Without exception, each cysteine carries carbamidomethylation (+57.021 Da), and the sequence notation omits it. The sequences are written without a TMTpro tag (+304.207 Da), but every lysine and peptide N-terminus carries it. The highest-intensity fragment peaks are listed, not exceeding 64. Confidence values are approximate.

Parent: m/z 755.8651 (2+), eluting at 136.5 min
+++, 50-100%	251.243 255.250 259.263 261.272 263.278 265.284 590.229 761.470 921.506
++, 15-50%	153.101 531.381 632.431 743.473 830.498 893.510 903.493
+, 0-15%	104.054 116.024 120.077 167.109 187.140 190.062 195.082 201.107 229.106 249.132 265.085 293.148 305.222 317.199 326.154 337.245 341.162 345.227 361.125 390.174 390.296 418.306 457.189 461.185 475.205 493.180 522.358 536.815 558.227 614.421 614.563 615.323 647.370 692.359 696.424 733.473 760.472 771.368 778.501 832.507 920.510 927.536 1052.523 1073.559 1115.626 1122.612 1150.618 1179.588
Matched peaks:
- 104.054: immonium M
- 265.085: y2
- 326.154: int(PPM)
- 390.296: a1
- 418.306: b1
- 493.180: y4
- 531.381: b2
- 590.229: y5
- 614.421: b3-H2O
- 632.431: b3
- 743.473: b4-H2O
- 761.470: b4
- 893.510: a5
- 903.493: b5-H2O
- 921.506: b5
- 1115.626: b7
Ranking:
- LLTECPPMMD (0.99)
PTMs: only the fixed ones; Theoretical neutral mass: 1509.7202 Da; Intensity explained: 39%; Bonds covered: 8 of 9; Measured neutral mass: 1509.716 Da; Peptide ends: one end was not made by the enzyme

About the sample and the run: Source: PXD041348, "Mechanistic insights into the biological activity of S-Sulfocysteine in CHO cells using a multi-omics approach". organism=Cricetulus griseus. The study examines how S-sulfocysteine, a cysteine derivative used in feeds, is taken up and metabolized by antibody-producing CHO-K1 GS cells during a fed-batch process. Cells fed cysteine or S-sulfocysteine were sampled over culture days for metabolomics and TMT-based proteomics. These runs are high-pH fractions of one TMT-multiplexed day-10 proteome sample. Recorded for this sample: run type: fraction series; strain: CHO-K1 GS; material: cells; extract: tryptic peptides, high pH reversed-phase fraction; fraction: fraction 2. The digestion used trypsin. Data acquired on timsTOF Pro.